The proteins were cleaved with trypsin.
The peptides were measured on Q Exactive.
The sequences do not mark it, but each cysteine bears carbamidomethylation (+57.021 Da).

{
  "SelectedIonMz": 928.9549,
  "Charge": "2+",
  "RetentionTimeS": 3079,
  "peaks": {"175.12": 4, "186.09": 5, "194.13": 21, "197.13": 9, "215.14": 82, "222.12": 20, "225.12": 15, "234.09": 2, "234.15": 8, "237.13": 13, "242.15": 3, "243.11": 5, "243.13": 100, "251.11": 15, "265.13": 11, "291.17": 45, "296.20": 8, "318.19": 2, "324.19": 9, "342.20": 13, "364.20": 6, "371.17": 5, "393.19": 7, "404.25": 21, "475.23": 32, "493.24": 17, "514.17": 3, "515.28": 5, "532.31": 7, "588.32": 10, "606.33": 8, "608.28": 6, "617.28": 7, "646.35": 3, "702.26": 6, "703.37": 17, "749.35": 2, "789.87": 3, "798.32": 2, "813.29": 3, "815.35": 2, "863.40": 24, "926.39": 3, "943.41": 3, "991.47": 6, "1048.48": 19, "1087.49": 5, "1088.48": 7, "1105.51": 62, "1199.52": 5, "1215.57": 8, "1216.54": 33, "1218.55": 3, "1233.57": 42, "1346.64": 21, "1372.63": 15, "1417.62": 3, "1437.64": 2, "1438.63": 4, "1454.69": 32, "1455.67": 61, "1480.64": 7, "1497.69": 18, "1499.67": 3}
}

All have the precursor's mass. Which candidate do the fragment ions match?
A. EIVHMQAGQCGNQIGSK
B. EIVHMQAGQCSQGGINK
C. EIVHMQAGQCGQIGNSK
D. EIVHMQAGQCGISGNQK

Answer: A
Matched fragment ions of the b and y series: 11 for A, 6 for B, 8 for C and 7 for D.

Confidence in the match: high, 90%
Matched peaks: int. GQ = 186.09, a2 = 215.14, b2-18 = 225.12, y2 = 234.15, int. VH = 237.13, int. QI = 242.15, int. NQ = 243.11, b2 = 243.13, y3 = 291.17, b3-18 = 324.19, b3 = 342.20, y4 = 404.25, y5-17 = 515.28, y5 = 532.31, y6 = 646.35, y7 = 703.37, y8 = 863.40, y9 = 991.47, y10 = 1048.48, y14-18 = 1497.69